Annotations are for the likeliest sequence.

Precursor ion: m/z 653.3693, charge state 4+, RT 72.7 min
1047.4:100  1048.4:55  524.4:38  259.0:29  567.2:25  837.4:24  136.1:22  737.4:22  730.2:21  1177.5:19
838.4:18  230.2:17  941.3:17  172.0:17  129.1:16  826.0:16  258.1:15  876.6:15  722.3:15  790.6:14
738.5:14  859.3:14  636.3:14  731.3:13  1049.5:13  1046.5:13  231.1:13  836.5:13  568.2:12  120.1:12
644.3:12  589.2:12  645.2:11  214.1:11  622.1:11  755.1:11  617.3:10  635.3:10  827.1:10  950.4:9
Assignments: a1 or y1-H2O 129.1 | Imm-Y 136.1 | b5 567.2 | b5 13C 568.2 | b6 730.2 | y7 737.4 | y7 13C 738.5 | y14^2+ 755.1 | y15^2+ 790.6 | y16^2+ 826.0 | b7 859.3 | y17^2+ 876.6 | y18^2+ 941.3
Assignment: RLAPEYETAATSLLKNDPPVLLAK
Match probability: 90%
Calculated monoisotopic mass: 2609.4429 Da
Mass error: +2.0 ppm
Share of listed intensity explained: 29%
Protein match: Protein disulfide-isomerase (A0A913YKW8)
Residues: 890-913
Order not shown by the fragments: R1-E5, T11-D17, P18-K24

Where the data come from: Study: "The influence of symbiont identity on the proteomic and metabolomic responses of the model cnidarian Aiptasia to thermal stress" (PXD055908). Species: Exaiptasia diaphana. The sample: material: host tissue fraction (symbionts removed). Enzymatic digestion was performed using trypsin. Setup: Orbitrap Fusion Lumos, HCD. MS2 resolution: low (0.5 m/z tolerance).